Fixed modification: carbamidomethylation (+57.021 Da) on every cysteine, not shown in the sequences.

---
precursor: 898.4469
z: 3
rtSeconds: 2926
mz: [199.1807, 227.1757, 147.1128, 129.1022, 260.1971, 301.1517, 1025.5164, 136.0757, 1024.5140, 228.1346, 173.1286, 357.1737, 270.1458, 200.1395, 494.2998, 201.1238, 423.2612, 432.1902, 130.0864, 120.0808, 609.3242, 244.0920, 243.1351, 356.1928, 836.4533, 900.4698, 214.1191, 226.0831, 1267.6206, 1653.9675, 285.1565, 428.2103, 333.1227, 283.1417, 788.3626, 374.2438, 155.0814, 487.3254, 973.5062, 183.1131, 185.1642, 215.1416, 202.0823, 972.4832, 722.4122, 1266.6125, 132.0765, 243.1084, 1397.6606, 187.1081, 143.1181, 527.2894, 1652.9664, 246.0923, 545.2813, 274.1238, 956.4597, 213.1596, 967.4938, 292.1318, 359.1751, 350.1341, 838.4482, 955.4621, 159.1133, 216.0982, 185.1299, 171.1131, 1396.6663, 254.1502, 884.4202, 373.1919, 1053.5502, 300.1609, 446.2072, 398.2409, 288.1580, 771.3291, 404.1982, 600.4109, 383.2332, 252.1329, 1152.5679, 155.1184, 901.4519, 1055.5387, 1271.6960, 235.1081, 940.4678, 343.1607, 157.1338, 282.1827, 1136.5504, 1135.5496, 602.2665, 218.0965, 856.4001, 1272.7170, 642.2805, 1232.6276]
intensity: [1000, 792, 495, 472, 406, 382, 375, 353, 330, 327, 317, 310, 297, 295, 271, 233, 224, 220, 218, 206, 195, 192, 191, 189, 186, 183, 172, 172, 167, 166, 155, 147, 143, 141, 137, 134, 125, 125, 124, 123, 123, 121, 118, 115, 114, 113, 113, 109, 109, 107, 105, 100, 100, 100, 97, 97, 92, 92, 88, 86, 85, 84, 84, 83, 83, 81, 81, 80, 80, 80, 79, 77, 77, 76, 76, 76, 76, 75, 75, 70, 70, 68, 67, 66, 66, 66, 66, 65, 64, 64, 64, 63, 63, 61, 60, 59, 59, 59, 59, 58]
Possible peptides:
1) VSNMINELAVNLENQGMNLDAYLK - very strong, 99%
Molecular formula: C115H189N31O39S2 | Calculated monoisotopic mass: 2692.3200 Da | Error: -0.4 ppm | Share of listed intensity explained: 43% | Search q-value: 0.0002 | Precursor neutral mass: 2692.319 Da | Residues whose order the peaks leave open: V1-S2, N6-E7, V10-E13
Labelled peaks: 147.1128 [y1 +K], 260.1971 [y2 +L], 423.2612 [y3 +Y], 494.2998 [y4 +A], 609.3242 [y5 +D], 722.4122 [y6 +L], 836.4533 [y7 +N], 967.4938 [y8 +M], 1024.5140 [y9 +G], 1152.5679 [y10 +Q], 1266.6125 [y11 +N], 187.1081 [b2 +VS], 301.1517 [b3 +N], 432.1902 [b4 +M], 545.2813 [b5 +I], 788.3626 [b7 +NE], 901.4519 [b8 +L], 972.4832 [b9 +A], 129.1022 [y1-H2O], 130.0864 [y1-NH3], 1135.5496 [y10-NH3], 283.1417 [b3-H2O], 771.3291 [b7-NH3], 884.4202 [b8-NH3], 955.4621 [b9-NH3], 1053.5502 [b10-H2O], 159.1133 [a2], 404.1982 [a4], 285.1565 [internal AVN], 333.1227 [internal SNM], 343.1607 [internal NLD], 350.1341 [internal DAY], 359.1751 [internal NMI], 398.2409 [internal LAVN], 446.2072 [internal SNMI], 136.0757 [Imm-Y], 956.4597 [b9-NH3 iso1], 1025.5164 [y9 iso1], 1136.5504 [y10-NH3 iso1], 1267.6206 [y11 iso1]

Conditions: Proteins were proteolysed with trypsin. Acquisition details: instrument Q Exactive HF, fragmentation HCD.